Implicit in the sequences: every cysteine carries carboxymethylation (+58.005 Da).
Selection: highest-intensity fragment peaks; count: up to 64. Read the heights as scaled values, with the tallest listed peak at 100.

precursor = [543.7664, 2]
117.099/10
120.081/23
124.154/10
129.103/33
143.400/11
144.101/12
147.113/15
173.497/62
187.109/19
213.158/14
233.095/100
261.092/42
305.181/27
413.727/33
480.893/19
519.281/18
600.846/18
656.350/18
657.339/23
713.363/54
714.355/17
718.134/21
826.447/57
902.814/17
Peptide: CVLGHVDTGK [99%]
PTMs: only the fixed ones
Formula: C45H75N13O16S
Explained intensity: 59%
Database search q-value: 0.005
Species: Homo sapiens
Precursor neutral mass: 1085.518 Da
Termini: one end was not made by the enzyme
Stretches of unproven order: C1-V2, G4-H5, V6-D7, T8-G9
Matched peaks:
y1-H2O	129.103
y1	147.113
y2-NH3	187.109
a2	233.095
b2	261.092
y3	305.181
y8^2	413.727
y5	519.281
y7	713.363
y8	826.447

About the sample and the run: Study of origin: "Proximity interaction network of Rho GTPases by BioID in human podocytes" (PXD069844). Sample source (organism): Homo sapiens. Conditions of this sample: material: immortalized podocytes, streptavidin pulldown. Protease for the digest: trypsin. The peptides were measured on Orbitrap Fusion.